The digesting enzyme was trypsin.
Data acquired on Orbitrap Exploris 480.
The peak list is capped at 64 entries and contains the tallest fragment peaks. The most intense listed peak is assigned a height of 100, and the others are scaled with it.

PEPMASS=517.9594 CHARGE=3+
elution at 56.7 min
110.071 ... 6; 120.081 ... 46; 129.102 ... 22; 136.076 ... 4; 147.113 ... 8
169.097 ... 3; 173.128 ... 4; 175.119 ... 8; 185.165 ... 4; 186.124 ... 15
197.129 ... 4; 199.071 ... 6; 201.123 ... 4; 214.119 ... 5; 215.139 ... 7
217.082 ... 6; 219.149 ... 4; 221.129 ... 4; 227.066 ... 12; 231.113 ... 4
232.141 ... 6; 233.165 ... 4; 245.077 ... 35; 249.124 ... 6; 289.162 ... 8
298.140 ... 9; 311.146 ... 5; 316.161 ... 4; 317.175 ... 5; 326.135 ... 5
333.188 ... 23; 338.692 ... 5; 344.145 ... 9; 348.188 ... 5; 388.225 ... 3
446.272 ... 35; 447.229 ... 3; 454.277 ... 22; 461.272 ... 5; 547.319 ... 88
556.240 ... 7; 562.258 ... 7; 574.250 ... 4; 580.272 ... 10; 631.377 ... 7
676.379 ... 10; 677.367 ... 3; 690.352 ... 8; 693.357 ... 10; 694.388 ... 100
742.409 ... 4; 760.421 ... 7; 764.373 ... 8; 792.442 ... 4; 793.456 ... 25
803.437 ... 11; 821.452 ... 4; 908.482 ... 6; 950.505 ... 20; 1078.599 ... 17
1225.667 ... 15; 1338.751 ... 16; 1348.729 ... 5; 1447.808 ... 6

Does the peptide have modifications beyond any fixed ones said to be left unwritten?
No modification to report.

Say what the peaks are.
{"120.081": "imm F", "175.119": "y1", "186.124": "a2", "214.119": "b2", "316.161": "y3-NH3", "333.188": "y3", "447.229": "y4", "562.258": "y5", "690.352": "y6", "803.437": "y7", "950.505": "y8", "1078.599": "y9", "1225.667": "y10", "1338.751": "y11"}

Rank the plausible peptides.
* NVIFKFIKDNSAR: high, 99%